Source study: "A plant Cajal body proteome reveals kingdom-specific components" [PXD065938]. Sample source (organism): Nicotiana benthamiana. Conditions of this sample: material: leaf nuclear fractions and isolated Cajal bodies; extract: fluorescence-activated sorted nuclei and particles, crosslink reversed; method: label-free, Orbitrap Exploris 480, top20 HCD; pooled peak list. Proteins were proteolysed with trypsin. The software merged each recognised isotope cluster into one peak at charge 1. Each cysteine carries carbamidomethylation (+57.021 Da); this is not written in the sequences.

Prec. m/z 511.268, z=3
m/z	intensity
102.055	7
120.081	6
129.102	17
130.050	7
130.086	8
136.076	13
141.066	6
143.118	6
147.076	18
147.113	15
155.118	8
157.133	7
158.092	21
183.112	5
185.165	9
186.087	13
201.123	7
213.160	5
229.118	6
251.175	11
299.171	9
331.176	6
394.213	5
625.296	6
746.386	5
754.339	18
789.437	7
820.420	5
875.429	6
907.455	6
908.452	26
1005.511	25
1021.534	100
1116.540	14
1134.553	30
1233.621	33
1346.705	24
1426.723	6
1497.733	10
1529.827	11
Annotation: y1 at 147.113; y6 at 789.437; y8 at 1005.511; y9 at 1134.553; y10 at 1233.621; y11 at 1346.705; b2 at 186.087; b3 at 299.171; y1-H2O at 129.102; y1-NH3 at 130.086; y2-H2O at 331.176; y9-H2O at 1116.540; a2 at 158.092; imm. E at 102.055
Likeliest peptide: NALVESEGLRNW[Oxidation]K, likely